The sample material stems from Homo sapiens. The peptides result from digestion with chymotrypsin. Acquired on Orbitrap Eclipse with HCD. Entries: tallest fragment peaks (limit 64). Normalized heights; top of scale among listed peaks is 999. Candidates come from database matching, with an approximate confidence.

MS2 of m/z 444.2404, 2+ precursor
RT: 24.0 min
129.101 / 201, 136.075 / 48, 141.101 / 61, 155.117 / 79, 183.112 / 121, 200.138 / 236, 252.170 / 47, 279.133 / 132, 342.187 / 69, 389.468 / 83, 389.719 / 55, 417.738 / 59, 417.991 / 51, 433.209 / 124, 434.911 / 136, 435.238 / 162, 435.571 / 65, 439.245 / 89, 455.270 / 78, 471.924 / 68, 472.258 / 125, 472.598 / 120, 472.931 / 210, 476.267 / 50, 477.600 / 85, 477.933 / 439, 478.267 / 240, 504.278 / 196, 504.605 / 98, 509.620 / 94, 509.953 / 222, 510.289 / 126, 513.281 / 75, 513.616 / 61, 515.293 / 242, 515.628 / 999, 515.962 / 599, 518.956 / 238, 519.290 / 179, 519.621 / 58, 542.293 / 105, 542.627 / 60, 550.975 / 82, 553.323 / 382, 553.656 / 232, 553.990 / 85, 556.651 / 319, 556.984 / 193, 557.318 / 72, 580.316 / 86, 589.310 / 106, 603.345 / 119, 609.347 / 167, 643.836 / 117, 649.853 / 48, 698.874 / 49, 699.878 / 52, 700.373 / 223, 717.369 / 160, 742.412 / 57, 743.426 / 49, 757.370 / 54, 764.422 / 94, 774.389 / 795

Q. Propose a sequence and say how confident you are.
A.
1. LGQRPGPY, almost certain, 99%

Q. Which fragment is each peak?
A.
136.075 → immonium Y
279.133 → y(2)
433.209 → y(4)
435.238 → precursor-H2O²⁺
455.270 → b(4)
589.310 → y(5)
609.347 → b(6)
717.369 → y(6)
757.370 → y(7)-NH3
774.389 → y(7)

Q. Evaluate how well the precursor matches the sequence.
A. From the calculated m/z, 444.2403, an error of +0.2 ppm follows.